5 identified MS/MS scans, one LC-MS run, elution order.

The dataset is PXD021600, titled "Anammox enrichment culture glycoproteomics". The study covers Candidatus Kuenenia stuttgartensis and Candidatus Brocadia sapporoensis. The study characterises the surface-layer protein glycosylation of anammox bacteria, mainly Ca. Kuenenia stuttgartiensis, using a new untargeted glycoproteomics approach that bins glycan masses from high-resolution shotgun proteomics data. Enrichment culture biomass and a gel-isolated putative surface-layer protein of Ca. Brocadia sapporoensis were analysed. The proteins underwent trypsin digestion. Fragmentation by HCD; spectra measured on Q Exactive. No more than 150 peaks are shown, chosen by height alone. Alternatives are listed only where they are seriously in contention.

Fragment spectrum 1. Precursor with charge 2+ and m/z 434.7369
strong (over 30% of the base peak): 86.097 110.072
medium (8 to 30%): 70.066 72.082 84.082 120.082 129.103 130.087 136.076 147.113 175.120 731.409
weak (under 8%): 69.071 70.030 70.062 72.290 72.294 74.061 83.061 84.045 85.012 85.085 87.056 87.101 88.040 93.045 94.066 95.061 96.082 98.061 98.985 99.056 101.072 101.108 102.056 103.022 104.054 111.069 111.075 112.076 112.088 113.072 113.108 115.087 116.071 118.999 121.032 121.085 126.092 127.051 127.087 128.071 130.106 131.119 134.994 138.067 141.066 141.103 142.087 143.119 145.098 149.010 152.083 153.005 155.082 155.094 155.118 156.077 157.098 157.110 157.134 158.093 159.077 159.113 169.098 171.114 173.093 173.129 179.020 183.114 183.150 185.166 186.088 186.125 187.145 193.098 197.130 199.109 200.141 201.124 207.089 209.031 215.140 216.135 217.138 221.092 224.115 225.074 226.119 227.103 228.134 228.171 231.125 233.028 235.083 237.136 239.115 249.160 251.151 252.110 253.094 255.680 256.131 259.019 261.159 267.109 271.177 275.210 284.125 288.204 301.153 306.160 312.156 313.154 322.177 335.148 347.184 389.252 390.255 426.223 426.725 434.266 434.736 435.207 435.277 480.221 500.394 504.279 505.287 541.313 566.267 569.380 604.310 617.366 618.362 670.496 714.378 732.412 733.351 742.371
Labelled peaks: 110.072 -> imm H, 86.097 -> imm L/I, 175.120 -> y1+, 731.409 -> y6+, 389.252 -> y3+, 252.110 -> b2+, 158.093 -> y1-NH3+, 617.366 -> y5+, 74.061 -> imm T, 111.075 -> imm H isotope, 235.083 -> b2-NH3+, 87.056 -> imm N, 88.040 -> imm D, 732.412 -> y6+ isotope, 434.736 -> p++, 112.088 -> imm R-NH3, 87.101 -> imm L/I isotope, 228.134 -> internal NL, 714.378 -> y6-NH3+, 504.279 -> y4+, 347.184 -> b3-H2O+, 187.145 -> internal TL-CO, 271.177 -> y2-NH3+, 288.204 -> y2+, 390.255 -> y3+ isotope, 200.141 -> internal NL-CO, 215.140 -> internal TL, 426.223 -> p-NH3++, 224.115 -> a2+, 480.221 -> b4+, 157.110 -> y1-H2O+, 197.130 -> internal TL-H2O, 426.725 -> p-NH3++ isotope, 505.287 -> y4+ isotope
Best candidate: HNLDTLR (prob. 0.99)

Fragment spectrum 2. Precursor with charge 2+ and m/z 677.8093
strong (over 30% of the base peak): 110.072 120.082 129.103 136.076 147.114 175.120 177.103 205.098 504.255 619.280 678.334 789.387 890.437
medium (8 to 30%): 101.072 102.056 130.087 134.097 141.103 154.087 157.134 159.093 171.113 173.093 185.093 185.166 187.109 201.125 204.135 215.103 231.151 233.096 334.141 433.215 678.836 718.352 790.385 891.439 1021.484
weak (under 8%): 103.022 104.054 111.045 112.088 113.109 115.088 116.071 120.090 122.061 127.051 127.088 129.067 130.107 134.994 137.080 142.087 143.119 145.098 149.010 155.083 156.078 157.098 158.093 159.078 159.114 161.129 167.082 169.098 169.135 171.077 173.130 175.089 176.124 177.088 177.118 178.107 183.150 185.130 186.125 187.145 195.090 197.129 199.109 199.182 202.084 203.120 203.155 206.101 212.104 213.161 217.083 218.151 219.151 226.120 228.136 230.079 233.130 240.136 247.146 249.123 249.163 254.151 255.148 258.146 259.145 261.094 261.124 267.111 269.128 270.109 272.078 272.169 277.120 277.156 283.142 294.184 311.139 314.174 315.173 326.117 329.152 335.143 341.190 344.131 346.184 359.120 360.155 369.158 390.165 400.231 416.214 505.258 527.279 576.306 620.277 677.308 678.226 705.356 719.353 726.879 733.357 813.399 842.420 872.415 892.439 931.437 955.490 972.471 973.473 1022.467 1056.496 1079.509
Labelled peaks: 177.103 -> a2+, 120.082 -> imm F, 205.098 -> b2+, 504.255 -> y5+, 890.437 -> y9+, 175.120 -> y1+, 619.280 -> y6+, 789.387 -> y8+, 718.352 -> y7+, 102.056 -> imm E, 334.141 -> b3+, 1021.484 -> y10+, 433.215 -> y4+, 891.439 -> y9+ isotope, 790.385 -> y8+ isotope, 112.088 -> imm R-NH3, 719.353 -> y7+ isotope, 505.258 -> y5+ isotope, 104.054 -> imm M, 158.093 -> y1-NH3+, 178.107 -> a2+ isotope, 346.184 -> y3+, 206.101 -> b2+ isotope, 335.143 -> b3+ isotope, 892.439 -> y9+ 2nd isotope, 176.124 -> y1+ isotope
Best candidate: GFEMTAVDASGNR (prob. 0.99)

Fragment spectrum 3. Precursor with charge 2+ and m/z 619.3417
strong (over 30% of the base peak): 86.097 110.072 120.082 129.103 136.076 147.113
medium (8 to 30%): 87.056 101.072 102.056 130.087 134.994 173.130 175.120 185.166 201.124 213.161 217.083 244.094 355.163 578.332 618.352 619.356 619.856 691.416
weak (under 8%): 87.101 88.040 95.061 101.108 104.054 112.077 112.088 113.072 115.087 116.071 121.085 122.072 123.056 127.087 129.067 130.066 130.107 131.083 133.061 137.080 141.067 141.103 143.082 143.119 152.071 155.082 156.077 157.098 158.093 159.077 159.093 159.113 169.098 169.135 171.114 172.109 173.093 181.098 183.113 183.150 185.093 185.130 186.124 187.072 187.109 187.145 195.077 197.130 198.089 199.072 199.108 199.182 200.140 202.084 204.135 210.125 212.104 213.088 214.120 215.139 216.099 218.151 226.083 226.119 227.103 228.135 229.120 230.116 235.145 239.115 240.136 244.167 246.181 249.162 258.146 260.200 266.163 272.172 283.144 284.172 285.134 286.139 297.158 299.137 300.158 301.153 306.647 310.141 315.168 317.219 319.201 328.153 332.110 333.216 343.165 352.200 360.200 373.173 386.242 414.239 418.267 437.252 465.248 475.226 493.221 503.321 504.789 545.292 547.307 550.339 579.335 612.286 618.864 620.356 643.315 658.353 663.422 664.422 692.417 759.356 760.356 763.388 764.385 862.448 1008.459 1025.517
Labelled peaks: 86.097 -> imm L/I, 129.103 -> y1-H2O+, 136.076 -> imm Y, 147.113 -> y1+, 185.166 -> a2+, 130.087 -> y1-NH3+, 213.161 -> b2+, 102.056 -> imm E, 204.135 -> y2+, 763.388 -> y7+, 186.124 -> y2-H2O+, 88.040 -> imm D, 130.107 -> y1-H2O+ isotope, 87.101 -> imm L/I isotope, 1025.517 -> y9+, 137.080 -> imm Y isotope, 101.108 -> imm K, 187.109 -> y2-NH3+, 764.385 -> y7+ isotope, 418.267 -> y4+, 862.448 -> y8+, 547.307 -> y5+, 317.219 -> y3+
Best candidate: VLYVTDETLGK (prob. 0.99)

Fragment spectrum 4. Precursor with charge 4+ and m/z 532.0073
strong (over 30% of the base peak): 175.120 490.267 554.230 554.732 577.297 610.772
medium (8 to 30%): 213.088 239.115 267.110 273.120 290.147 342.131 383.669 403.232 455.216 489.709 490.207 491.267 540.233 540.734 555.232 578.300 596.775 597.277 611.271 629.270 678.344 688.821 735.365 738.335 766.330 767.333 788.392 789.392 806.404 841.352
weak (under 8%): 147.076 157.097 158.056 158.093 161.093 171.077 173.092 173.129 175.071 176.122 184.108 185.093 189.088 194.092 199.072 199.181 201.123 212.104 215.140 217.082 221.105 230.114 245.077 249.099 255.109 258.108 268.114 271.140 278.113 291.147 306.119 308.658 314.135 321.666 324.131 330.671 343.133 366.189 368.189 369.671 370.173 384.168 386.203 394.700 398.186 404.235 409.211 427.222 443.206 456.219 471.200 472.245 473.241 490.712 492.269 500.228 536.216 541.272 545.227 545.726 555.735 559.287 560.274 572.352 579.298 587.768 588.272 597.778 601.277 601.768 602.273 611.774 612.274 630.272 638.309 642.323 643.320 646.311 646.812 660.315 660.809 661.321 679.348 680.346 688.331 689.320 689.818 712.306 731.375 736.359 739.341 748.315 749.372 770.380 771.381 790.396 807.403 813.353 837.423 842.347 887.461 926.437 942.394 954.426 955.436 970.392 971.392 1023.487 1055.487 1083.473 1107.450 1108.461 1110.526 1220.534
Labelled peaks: 554.230 -> b10++, 554.732 -> b10++ isotope, 577.297 -> y5+, 175.120 -> y1+, 490.267 -> y4+, 610.772 -> b11++, 267.110 -> b2+, 766.330 -> b7+, 342.131 -> internal PDE, 489.709 -> b9++, 611.271 -> b11++ isotope, 403.232 -> y3+, 678.344 -> y6+, 788.392 -> y8-H2O+, 555.232 -> b10++ 2nd isotope, 806.404 -> y8+, 213.088 -> internal PD, 629.270 -> b6+, 578.300 -> y5+ isotope, 290.147 -> y2+, 767.333 -> b7+ isotope, 239.115 -> a2+, 738.335 -> a7+, 455.216 -> internal PDEI, 688.821 -> b13++, 490.207 -> b9++ isotope, 491.267 -> y4+ isotope, 789.392 -> y8-H2O+ isotope, 273.120 -> y2-NH3+, 383.669 -> b7++, 679.348 -> y6+ isotope, 249.099 -> b2-H2O+, 807.403 -> y8+ isotope, 171.077 -> internal TS-H2O, 611.774 -> b11++ 2nd isotope, 689.320 -> b13++ isotope, 189.088 -> internal TS, 212.104 -> internal GAT-H2O, 887.461 -> y9-H2O+, 173.129 -> internal SL-CO, 1107.450 -> b10+, 158.093 -> y1-NH3+, 161.093 -> internal TS-CO, 748.315 -> b7-H2O+, 559.287 -> y5-H2O+, 343.133 -> internal PDE isotope, 630.272 -> b6+ isotope, 601.277 -> a6+, 366.189 -> y7-H2O++, 1108.461 -> b10+ isotope, 739.341 -> a7+ isotope, 555.735 -> b10++ 3rd isotope, 601.768 -> b11-H2O++, 268.114 -> b2+ isotope, 185.093 -> internal PD-CO, 230.114 -> internal GAT, 324.131 -> b3+, 731.375 -> y7-H2O+, 602.273 -> b11-H2O++ isotope, 176.122 -> y1+ isotope, 545.227 -> b10-H2O++, 404.235 -> y3+ isotope, 394.700 -> y8-H2O++, 175.071 -> internal SS, 560.274 -> y5-NH3+, 217.082 -> internal DE-CO, 245.077 -> internal DE, 612.274 -> b11++ 3rd isotope, 689.818 -> b13++ 2nd isotope, 545.726 -> b10-H2O++ isotope, 386.203 -> y3-NH3+, 384.168 -> b7++ isotope, 456.219 -> internal PDEI isotope, 492.269 -> y4+ 2nd isotope, 157.097 -> internal VG, 490.712 -> b9++ 2nd isotope, 579.298 -> y5+ 2nd isotope, 471.200 -> b4+, 201.123 -> internal SL, 306.119 -> b3-H2O+, 173.092 -> internal AT, 443.206 -> a4+, 473.241 -> y4-NH3+, 790.396 -> y8-H2O+ 2nd isotope, 1220.534 -> b11+, 147.076 -> internal SS-CO, 680.346 -> y6+ 2nd isotope, 330.671 -> y6-H2O++
Best candidate: HEGFTGHPDEIVGATSSLDR (prob. 0.99)

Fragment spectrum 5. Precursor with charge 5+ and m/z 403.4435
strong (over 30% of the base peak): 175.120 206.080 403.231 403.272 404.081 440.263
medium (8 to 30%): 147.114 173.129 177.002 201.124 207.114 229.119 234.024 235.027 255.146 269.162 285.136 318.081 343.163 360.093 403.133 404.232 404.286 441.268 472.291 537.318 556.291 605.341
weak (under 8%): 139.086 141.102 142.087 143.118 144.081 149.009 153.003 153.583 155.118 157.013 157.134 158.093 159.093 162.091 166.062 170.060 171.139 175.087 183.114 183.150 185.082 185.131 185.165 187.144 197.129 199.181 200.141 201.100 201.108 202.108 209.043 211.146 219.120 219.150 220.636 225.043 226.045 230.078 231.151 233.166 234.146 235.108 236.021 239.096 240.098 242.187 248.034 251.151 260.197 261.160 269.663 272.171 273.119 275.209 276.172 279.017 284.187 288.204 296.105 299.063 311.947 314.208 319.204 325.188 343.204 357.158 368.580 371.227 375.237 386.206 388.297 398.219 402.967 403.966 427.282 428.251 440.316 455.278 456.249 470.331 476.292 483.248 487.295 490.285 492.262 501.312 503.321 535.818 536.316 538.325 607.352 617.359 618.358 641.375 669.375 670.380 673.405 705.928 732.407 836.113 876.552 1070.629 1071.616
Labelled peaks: 147.114 -> y1+, 201.124 -> a2+, 343.163 -> b3+, 472.291 -> b8++, 229.119 -> b2+, 1070.629 -> y9+, 535.818 -> y9++, 428.251 -> a4+, 503.321 -> y4+, 456.249 -> b4+, 388.297 -> y3+, 275.209 -> y2+, 487.295 -> y8++, 536.316 -> y9++ isotope, 673.405 -> y11++, 325.188 -> y8+++
Best candidate: IDNIIVFKPLNKDDLKK (prob. 0.99)
Further peaks fit a co-eluting peptide: FHLTGIPPAPR, 3+, precursor 402.57. Ions: 175.120 -> y1+, 285.136 -> b2+, 398.219 -> b3+, 440.263 -> y4+, 537.318 -> y5+, 556.291 -> b5+, 669.375 -> b6+